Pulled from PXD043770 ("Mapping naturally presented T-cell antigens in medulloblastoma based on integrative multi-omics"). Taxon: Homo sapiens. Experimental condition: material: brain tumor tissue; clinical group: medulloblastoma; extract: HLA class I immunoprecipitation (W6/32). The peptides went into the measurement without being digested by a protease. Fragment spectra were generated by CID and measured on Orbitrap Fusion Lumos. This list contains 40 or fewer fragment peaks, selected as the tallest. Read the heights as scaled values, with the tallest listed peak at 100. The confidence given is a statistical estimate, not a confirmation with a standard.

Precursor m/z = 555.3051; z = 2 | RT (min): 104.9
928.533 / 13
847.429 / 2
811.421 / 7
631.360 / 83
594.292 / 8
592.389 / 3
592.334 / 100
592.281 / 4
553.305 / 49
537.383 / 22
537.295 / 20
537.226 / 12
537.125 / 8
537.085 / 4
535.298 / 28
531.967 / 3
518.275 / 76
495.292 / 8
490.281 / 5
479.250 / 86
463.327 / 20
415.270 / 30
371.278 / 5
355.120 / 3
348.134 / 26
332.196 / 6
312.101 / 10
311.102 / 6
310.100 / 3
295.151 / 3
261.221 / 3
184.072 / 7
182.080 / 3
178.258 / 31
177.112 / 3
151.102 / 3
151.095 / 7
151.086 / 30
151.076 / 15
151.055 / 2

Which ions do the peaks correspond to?
182.080,y1 +Y
479.250,y4 +PSL
592.334,y5 +L
332.196,b3 +AFL
518.275,b4 +W
631.360,b5 +L
928.533,b8 +PSL
490.281,a4

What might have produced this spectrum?
AFLWLPSLY
Match probability: 0.99